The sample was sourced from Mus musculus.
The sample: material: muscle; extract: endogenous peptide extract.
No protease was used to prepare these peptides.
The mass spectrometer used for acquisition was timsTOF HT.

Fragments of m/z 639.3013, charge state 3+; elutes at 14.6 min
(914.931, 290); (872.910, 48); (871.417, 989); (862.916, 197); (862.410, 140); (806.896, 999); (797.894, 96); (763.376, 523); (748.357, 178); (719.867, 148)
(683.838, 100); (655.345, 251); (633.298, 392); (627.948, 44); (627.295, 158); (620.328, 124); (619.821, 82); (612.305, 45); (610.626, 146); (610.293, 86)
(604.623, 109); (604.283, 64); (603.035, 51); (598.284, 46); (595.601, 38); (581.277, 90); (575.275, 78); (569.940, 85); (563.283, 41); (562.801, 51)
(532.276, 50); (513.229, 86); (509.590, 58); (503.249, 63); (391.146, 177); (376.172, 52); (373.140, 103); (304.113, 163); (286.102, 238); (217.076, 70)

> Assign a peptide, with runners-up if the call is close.
SSESSEANSPKSIVHEEV
Chance of being right: 99%
Other possibilities: none

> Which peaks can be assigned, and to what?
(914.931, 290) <y17^2+>; (872.910, 48) <none>; (871.417, 989) <y16^2+>; (862.916, 197) <y16-18^2+ M+1>; (862.410, 140) <y16-18^2+>; (806.896, 999) <y15^2+>; (797.894, 96) <y15-18^2+>; (763.376, 523) <y14^2+>; (748.357, 178) <none>; (719.867, 148) <y13^2+>
(683.838, 100) <none>; (655.345, 251) <y12^2+>; (633.298, 392) <p-18^3+>; (627.948, 44) <none>; (627.295, 158) <none>; (620.328, 124) <y11^2+ M+1>; (619.821, 82) <y11^2+>; (612.305, 45) <y5>; (610.626, 146) <y17^3+ M+1>; (610.293, 86) <y17^3+>
(604.623, 109) <none>; (604.283, 64) <none>; (603.035, 51) <none>; (598.284, 46) <none>; (595.601, 38) <none>; (581.277, 90) <y16^3+>; (575.275, 78) <none>; (569.940, 85) <none>; (563.283, 41) <none>; (562.801, 51) <y10^2+>
(532.276, 50) <none>; (513.229, 86) <y4>; (509.590, 58) <none>; (503.249, 63) <none>; (391.146, 177) <b4>; (376.172, 52) <y3>; (373.140, 103) <b4-18>; (304.113, 163) <b3>; (286.102, 238) <b3-18>; (217.076, 70) <none>